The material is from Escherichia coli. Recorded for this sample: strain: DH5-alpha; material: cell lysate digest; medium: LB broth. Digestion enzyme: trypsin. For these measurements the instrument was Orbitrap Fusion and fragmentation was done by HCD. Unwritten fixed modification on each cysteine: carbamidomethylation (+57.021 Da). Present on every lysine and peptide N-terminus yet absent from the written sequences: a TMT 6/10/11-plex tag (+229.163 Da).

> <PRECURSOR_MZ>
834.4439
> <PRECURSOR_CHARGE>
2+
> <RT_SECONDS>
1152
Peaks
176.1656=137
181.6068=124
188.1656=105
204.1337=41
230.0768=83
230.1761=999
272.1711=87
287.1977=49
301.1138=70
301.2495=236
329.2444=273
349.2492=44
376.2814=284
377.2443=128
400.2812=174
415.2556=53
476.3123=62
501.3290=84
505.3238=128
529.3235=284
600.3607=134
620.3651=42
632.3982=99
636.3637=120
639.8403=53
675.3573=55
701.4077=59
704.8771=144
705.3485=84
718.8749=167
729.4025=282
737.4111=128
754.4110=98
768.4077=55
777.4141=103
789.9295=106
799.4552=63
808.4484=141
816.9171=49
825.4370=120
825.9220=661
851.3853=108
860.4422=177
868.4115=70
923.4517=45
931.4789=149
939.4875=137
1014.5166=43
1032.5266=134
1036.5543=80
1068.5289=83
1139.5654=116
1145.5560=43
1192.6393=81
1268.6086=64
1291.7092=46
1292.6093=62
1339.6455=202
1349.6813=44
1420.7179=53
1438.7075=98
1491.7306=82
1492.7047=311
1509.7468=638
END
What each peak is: 376.2814 = y1 +K, 505.3238 = y2 +E, 636.3637 = y3 +M, 737.4111 = y4 +T, 808.4484 = y5 +A, 939.4875 = y6 +M, 1068.5289 = y7 +E, 1139.5654 = y8 +A, 1268.6086 = y9 +E, 1339.6455 = y10 +A, 329.2444 = b1 +V, 400.2812 = b2 +A, 529.3235 = b3 +E, 600.3607 = b4 +A, 729.4025 = b5 +E, 860.4422 = b6 +M, 931.4789 = b7 +A, 1032.5266 = b8 +T, 1292.6093 = b10 +ME, 1014.5166 = b8-H2O, 1145.5560 = b9-H2O, 301.2495 = a1, 501.3290 = a3, 701.4077 = a5, 825.4370 = parent-H2O++, 825.9220 = parent-NH3++
Top candidate: VAEAEMATMEK
How sure: 0.99
Modified residues: only the fixed ones
Monoisotopic mass: 1666.8676 Da
Error: +3.4 ppm
From protein: Leucine--tRNA ligase (leuS, Q8XBN8)
Location: 290-300
Organism: Escherichia coli
Measured neutral mass: 1666.873 Da
Stretches of unproven order: none
Probably mixed in: FVGSLTSDQQK/2 at m/z 834.48, with 476.3123 = b2, 620.3651 = b4, 632.3982 = y3, 1036.5543 = b8, 1192.6393 = y9, 1291.7092 = y10